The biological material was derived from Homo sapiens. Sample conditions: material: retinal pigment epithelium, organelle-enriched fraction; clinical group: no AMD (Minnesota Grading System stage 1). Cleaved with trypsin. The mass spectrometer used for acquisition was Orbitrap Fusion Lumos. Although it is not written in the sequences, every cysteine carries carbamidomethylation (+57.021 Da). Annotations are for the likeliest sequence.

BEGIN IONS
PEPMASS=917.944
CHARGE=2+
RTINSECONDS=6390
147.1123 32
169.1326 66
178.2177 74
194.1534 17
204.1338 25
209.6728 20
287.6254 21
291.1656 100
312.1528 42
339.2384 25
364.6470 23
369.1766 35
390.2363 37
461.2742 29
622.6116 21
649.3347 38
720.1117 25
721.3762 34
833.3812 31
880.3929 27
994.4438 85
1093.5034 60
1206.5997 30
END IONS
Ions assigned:
147.1123 → y1
204.1338 → y2
291.1656 → y3
312.1528 → internal PVD
369.1766 → internal GPVD
390.2363 → y4
461.2742 → y5
649.3347 → y7
880.3929 → y9
994.4438 → y10
1093.5034 → y11
1206.5997 → y12
Leading candidate: LGPVDM[+15.9949]LVNCAGMAVSGK
Est. probability: 99%
PTMs: oxidation on M6
Monoisotopic mass: 1833.8787 Da
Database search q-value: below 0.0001
Precursor neutral mass: 1833.873 Da
Order not fixed by the main ion series: L1-M6, C10-A11, G12-M13